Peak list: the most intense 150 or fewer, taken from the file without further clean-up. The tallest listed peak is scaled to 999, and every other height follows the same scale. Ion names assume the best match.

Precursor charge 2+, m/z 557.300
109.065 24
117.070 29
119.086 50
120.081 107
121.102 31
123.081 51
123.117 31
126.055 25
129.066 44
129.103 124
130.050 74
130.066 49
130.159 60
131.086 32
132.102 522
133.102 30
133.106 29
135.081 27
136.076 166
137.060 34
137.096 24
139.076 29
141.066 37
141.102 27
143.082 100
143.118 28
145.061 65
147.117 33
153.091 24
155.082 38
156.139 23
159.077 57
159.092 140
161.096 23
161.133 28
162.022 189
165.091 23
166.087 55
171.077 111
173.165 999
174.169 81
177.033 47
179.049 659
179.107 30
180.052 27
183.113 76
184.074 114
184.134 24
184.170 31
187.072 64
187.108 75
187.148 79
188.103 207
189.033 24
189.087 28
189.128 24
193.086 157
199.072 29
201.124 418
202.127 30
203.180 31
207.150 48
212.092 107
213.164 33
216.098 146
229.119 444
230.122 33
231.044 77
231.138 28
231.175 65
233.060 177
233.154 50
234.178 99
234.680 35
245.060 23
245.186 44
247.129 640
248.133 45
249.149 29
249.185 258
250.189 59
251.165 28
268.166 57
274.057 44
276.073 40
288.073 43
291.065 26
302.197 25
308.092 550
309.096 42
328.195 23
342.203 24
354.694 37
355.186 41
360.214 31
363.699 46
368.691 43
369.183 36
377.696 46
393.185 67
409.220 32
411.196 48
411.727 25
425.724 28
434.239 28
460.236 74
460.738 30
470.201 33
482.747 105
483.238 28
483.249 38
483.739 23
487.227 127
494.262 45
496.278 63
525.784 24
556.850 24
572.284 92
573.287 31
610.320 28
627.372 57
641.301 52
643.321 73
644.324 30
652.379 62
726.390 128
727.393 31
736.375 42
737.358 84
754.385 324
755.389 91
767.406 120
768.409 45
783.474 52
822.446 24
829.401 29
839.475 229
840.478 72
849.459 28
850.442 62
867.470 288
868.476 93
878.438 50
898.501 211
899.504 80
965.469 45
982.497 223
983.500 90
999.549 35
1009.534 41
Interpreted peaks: y1 = 132.102, y1 13C = 133.106, a2 = 188.103, b2-NH3 = 199.072, b2 = 216.098, y2-H2O = 229.119, y2-H2O 13C = 230.122, y2 = 247.129, y2 13C = 248.133, int(PGL) = 268.166, y3-H2O = 342.203, y3 = 360.214, b7-H2O++ = 368.691, b7-NH3++ = 369.183, b7++ = 377.696, b8-NH3++ = 425.724, b8++ = 434.239, b4-NH3 = 470.201, b9-H2O++ = 482.747, b9-NH3++ = 483.238, b9-H2O++ 13C = 483.249, b9-NH3++ 13C = 483.739, b4 = 487.227, int(PGLLD) = 496.278, y6 = 627.372, b6 = 641.301, a7 = 726.390, a7 13C = 727.393, b7-H2O = 736.375, b7-NH3 = 737.358, b7 = 754.385, b7 13C = 755.389, y7 = 783.474, a8 = 839.475, a8 13C = 840.478, b8-H2O = 849.459, b8-NH3 = 850.442, b8 = 867.470, b8 13C = 868.476, y8 = 898.501, y8 13C = 899.504, b9-NH3 = 965.469, b9 = 982.497, b9 13C = 983.500, y9 = 999.549
Sequence: NTDRPGLLDL (prob. 99%)
Mods: none; Chemical formula: C47H80N14O17; Calculated mass: 1112.5826 Da; Explained intensity: 39%; Bonds covered: 8 of 9

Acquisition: The sample was obtained from Mus musculus. The peptides were measured without protease digestion. The method of fragmentation was HCD.